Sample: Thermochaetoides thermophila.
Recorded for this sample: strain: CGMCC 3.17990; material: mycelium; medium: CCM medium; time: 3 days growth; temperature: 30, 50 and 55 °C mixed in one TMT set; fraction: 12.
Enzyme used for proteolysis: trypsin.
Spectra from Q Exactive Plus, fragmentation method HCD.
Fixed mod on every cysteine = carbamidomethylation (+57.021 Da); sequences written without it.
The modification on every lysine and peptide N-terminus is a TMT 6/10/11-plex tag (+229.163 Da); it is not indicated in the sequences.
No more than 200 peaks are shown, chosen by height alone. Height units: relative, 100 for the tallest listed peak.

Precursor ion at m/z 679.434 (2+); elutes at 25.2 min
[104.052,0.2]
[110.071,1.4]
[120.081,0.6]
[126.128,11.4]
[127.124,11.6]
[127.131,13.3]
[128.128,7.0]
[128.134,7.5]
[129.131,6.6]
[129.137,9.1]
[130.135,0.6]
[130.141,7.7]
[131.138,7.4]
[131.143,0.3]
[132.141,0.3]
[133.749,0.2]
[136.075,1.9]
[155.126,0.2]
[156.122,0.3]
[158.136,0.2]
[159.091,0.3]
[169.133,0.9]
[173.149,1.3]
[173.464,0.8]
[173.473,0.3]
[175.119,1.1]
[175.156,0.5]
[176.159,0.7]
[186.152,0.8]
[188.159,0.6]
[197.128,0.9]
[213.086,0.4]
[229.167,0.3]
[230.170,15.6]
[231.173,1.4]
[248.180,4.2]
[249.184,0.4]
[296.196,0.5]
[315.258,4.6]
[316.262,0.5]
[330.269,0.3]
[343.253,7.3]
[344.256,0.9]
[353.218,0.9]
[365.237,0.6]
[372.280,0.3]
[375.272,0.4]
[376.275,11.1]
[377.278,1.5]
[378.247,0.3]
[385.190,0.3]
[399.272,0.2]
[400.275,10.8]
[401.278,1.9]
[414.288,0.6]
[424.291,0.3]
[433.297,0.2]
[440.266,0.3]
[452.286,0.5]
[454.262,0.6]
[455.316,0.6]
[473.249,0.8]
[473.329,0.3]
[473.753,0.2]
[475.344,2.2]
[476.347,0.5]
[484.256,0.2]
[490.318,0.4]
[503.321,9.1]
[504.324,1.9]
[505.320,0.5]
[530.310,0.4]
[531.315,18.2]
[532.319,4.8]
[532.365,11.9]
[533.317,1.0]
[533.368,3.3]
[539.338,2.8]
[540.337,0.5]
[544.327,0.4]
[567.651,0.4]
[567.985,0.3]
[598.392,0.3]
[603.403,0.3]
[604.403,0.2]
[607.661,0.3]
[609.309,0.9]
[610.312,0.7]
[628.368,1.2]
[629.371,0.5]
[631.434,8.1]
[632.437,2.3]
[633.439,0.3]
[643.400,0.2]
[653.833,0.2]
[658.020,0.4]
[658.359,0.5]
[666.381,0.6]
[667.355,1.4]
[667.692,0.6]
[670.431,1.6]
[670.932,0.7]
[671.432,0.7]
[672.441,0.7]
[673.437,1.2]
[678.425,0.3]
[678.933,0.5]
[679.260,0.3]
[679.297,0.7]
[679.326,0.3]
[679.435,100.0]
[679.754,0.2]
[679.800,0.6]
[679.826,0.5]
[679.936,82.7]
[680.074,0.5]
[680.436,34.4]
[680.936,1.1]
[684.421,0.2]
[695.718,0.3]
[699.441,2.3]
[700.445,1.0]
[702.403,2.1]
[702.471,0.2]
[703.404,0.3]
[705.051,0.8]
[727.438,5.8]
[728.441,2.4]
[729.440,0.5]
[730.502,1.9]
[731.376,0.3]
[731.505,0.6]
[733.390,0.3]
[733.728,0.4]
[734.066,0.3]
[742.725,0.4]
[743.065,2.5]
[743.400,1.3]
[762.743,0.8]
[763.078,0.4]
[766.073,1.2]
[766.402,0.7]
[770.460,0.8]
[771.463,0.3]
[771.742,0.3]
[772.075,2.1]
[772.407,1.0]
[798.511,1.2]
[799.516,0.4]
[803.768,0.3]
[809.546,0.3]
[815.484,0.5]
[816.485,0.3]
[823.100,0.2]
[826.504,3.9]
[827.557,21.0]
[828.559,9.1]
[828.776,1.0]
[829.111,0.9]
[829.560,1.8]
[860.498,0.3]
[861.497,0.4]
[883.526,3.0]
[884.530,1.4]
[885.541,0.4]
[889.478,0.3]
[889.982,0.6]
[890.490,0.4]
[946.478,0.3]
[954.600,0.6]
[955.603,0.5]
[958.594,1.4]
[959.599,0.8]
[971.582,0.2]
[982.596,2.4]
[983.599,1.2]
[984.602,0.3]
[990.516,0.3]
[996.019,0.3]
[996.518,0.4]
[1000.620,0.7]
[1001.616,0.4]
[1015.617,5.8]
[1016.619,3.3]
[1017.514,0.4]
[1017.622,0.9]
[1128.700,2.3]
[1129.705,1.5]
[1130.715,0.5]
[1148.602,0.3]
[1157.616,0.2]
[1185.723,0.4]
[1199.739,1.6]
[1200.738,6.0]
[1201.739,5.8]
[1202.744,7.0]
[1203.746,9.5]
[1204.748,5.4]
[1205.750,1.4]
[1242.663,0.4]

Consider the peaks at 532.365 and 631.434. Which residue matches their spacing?
gap=99.069; residue=valine (V); residue mass=99.068

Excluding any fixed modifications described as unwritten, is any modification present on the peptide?
No, nothing to report.

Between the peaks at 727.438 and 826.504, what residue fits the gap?
The two peaks differ by 99.066; this matches valine (V), residue mass 99.068.

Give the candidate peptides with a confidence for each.
- LGMPVVGVK 99%

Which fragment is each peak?
679.435 → parent(2+)
827.557 → y6
531.315 → b3
230.170 → intact tag
127.131 → reporter
532.365 → y3
127.124 → reporter
126.128 → reporter
376.275 → y1
400.275 → b2
828.559 → y6 M+1
503.321 → a3
129.137 → reporter
631.434 → y4
130.141 → reporter
128.134 → reporter
131.138 → reporter
343.253 → b1
128.128 → reporter
129.131 → reporter
1015.617 → y8
727.438 → b5
532.319 → b3 M+1
315.258 → a1
826.504 → b6
533.368 → y3 M+1
1016.619 → y8 M+1
883.526 → b7
728.441 → b5 M+1
982.596 → b8
699.441 → a5
632.437 → y4 M+1
475.344 → y2
504.324 → a3 M+1
730.502 → y5
401.278 → b2 M+1
829.560 → y6 M+2
670.431 → parent-18(2+)
377.278 → y1 M+1
884.530 → b7 M+1
958.594 → y7
231.173 → intact tag M+1
983.599 → b8 M+1
798.511 → a6
628.368 → b4
700.445 → a5 M+1
169.133 → int(PV-28)
197.128 → int(PV)
344.256 → b1 M+1
353.218 → int(PVVG)
1017.622 → y8 M+2
959.599 → y7 M+1
670.932 → parent-18(2+) M+1
671.432 → parent-18(2+) M+2
731.505 → y5 M+1
954.600 → a8
130.135 → reporter
476.347 → y2 M+1
452.286 → int(PVVGV)
296.196 → int(PVV)
316.262 → a1 M+1
955.603 → a8 M+1
729.440 → b5 M+2
629.371 → b4 M+1
885.541 → b7 M+2
799.516 → a6 M+1
984.602 → b8 M+2
372.280 → a2
131.143 → reporter
132.141 → reporter M+1
385.190 → int(GMPV)
633.439 → y4 M+2
104.052 → Imm-M